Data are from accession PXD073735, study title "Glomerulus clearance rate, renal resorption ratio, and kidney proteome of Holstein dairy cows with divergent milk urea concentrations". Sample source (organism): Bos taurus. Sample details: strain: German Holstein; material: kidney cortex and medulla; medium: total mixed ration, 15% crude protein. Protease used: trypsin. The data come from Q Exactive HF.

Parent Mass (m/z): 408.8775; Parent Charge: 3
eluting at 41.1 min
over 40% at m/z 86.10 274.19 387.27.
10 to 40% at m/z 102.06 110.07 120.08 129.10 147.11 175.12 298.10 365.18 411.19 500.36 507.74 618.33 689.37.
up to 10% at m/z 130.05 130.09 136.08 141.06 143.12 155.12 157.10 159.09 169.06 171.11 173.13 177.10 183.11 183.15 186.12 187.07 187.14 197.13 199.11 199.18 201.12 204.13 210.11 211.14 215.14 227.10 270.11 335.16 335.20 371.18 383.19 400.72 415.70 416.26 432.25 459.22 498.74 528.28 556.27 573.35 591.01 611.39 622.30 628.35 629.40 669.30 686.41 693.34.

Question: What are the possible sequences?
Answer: LPPSHATWMGK 0.99

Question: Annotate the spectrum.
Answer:
y1: 147.11
y2: 204.13
y5: 622.30
y6: 693.34
y7++: 415.70
y8++: 459.22
y9++: 507.74
y10++: 556.27
y10+++: 371.18
b2: 211.14
y1-H2O: 129.10
y1-NH3: 130.09
y2-H2O: 186.12
y9-H2O++: 498.74
a2: 183.15
imm. L/I: 86.10
imm. H: 110.07
imm. W: 159.09
Looks chimeric with: EGELLVR, 2+, precursor 408.23. Ions: y1 175.12, b2 187.07, y2 274.19, y3 387.27, y4 500.36, y5 629.40, y6 686.41